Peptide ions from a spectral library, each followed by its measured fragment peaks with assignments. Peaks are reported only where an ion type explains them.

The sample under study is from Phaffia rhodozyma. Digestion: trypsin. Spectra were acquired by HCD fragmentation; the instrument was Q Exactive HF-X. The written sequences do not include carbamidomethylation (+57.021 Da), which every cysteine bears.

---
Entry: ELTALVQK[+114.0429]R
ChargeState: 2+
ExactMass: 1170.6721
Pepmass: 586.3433
mz: [145.097,155.081,173.092,175.119,185.165,213.160,215.139,225.123,243.134,286.176,316.186,326.171,344.181,379.237,397.208,400.230,415.218,417.256,465.279,510.290,545.315,644.383,757.468,828.505,929.553]
intensity: [8.1,16.2,14.5,18.9,5.4,4.5,100.0,9.9,23.6,8.9,10.5,31.7,8.5,8.8,30.9,4.7,9.0,11.3,5.6,6.2,56.0,90.1,62.2,40.1,50.6]
ion: ["internal TA-CO","internal TA-H2O","internal TA","y1","internal LV-CO","internal LV","a2","b2-H2O","b2","internal LTA","a3","b3-H2O","b3","y5^2","b4-H2O","y2-NH3","b4","y2","y7^2","b5-H2O","y3","y4","y5","y6","y7"]
Confidence: 0.99

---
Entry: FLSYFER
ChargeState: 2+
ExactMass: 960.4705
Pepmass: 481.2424
mz: [120.081,136.076,158.092,173.128,175.119,201.123,223.108,233.165,251.102,261.160,277.119,287.134,434.204,451.229,614.291,701.325,814.406]
intensity: [100.0,14.8,4.7,12.4,23.9,5.6,4.4,62.1,4.8,12.5,3.8,3.9,5.7,10.6,9.8,96.3,11.8]
ion: ["Imm-F","Imm-Y","y1-NH3","internal LS-CO","y1","internal LS","internal SY-CO","a2","internal SY","b2","internal FE","y2-NH3","y3-NH3","y3","y4","y5","y6"]
Confidence: 0.98

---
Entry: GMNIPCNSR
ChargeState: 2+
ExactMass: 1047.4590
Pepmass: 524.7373
mz: [158.092,161.074,175.119,189.069,200.139,228.134,246.091,258.090,262.151,275.117,303.112,317.142,359.171,371.175,376.194,388.201,416.196,536.224,616.250,633.277,746.360,843.375,860.403]
intensity: [2.1,12.3,4.1,16.2,13.7,3.1,1.7,3.2,2.4,1.5,35.0,7.1,27.8,2.8,1.6,5.1,2.0,5.3,4.3,100.0,4.6,1.3,8.4]
ion: ["y1-NH3","a2","y1","b2","internal NI-CO","internal NI","internal MN","internal PC","y2","a3","b3","y5^2","y3-NH3","internal IPC","y3","a4","b4","y4","y5-NH3","y5","y6","y7-NH3","y7"]
Confidence: 0.99

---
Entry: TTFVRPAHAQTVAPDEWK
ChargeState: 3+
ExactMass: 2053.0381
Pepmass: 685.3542
mz: [110.072,120.081,129.102,130.086,147.113,159.092,175.108,185.092,200.102,203.102,213.087,332.160,333.192,342.129,413.165,444.223,455.748,462.234,491.266,555.296,596.815,605.820,646.347,655.352,674.313,679.350,690.873,745.352,773.429,844.417,861.436,910.489,926.479,945.462,981.526,1380.730]
intensity: [67.0,22.9,58.6,63.8,74.9,86.3,49.5,26.1,19.1,91.7,25.8,20.8,100.0,47.2,18.7,29.8,59.4,21.9,54.0,81.8,86.2,52.1,37.5,23.6,99.9,26.4,64.3,75.6,45.6,77.7,24.0,57.6,50.6,57.3,29.4,22.9]
ion: ["Imm-H","Imm-F","y1-H2O","y1-NH3","y1","Imm-W","a2","b2-H2O","internal AQ","b2","internal PD","b3-H2O","y2","internal PDE","internal APDE","y3-H2O","b8^2","y3","b9^2","b10^2","b11-H2O^2","b11^2","b12-H2O^2","b12^2","y5","precursor-H2O^3","b13^2","y6","b7","y7","b16^2","b8","y16^2","y8","b9","b13"]
Confidence: 0.99

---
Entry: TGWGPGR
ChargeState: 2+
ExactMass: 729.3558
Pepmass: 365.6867
mz: [131.081,158.092,159.076,159.092,175.119,215.114,232.140,278.137,312.166,329.193,369.188,386.214,402.175,572.294,629.315]
intensity: [15.5,4.9,18.8,69.6,19.8,5.9,5.3,32.7,4.2,24.7,6.7,100.0,4.8,38.3,24.3]
ion: ["a2","y1-NH3","b2","Imm-W","y1","y2-NH3","y2","y5-NH3^2","y3-NH3","y3","y4-NH3","y4","b4","y5","y6"]
Confidence: 0.99